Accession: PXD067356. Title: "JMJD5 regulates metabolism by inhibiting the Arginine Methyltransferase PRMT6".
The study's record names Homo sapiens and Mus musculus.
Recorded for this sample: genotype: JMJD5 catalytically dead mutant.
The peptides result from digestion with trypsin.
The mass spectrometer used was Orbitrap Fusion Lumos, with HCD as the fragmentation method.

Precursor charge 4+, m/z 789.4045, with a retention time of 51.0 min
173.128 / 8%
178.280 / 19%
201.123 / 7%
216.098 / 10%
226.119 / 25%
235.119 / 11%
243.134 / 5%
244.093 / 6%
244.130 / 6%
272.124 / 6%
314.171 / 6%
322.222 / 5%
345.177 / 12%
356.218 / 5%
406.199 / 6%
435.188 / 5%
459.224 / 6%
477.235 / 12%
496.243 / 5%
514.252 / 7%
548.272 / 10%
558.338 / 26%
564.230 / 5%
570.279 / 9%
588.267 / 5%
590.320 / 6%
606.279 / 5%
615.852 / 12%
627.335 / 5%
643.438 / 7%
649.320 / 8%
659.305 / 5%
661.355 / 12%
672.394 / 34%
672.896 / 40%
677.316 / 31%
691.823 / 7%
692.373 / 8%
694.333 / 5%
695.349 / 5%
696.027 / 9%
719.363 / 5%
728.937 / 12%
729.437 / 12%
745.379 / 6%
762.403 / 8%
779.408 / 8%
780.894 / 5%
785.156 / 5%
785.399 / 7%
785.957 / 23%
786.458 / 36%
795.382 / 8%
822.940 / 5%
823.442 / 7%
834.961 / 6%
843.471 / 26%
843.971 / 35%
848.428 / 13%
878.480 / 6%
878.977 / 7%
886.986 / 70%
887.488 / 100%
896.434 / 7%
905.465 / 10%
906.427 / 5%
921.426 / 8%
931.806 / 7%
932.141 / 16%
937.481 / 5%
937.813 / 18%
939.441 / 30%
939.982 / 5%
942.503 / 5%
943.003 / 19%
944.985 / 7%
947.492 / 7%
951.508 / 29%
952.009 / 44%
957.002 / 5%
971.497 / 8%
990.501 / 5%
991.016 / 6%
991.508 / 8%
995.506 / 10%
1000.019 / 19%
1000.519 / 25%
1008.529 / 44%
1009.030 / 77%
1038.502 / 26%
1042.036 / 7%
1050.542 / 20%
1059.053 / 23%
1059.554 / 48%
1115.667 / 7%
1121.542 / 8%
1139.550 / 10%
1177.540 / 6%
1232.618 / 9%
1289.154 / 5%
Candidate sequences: {"[Carbamyl]-SLTPHISC[Carbamidomethyl]VTNESDNLLDFLPDRLRAK": "leaning, 80%"}
Observed mass: 3153.589 Da
Peak labels: 887.488 = y15++ M+1; 1009.030 = y17++ M+1; 886.986 = y15++; 1059.554 = y18++ M+1; 1008.529 = y17++; 952.009 = y16++ M+1; 672.896 = y11++ M+1; 786.458 = y13++ M+1; 843.971 = y14++ M+1; 672.394 = y11++; 939.441 = b8; 951.508 = y16++; 843.471 = y14++; 558.338 = y9++; 1038.502 = b9; 1000.519 = y17-NH3++ M+1; 226.119 = b2-H2O; 785.957 = y13++; 1059.053 = y18++; 1050.542 = y18-NH3++; 1000.019 = y17-NH3++; 943.003 = y16-NH3++; 615.852 = y10++; 345.177 = b3; 729.437 = y12++ M+1; 728.937 = y12++; 1139.550 = b10; 570.279 = b10++; 1121.542 = b10-H2O; 692.373 = b6; 921.426 = b8-H2O; 779.408 = b7; 691.823 = b12++; 643.438 = y5; 878.977 = y15-NH3++ M+1; 1115.667 = y9; 201.123 = y2-NH3; 834.961 = y14-NH3++; 244.130 = b2; 878.480 = y15-NH3++; 694.333 = int(PHISC[Carbamidomethyl]V); 942.503 = y16-H2O++; 785.156 = prec-NH3++++; 937.481 = y24+++; 322.222 = y5++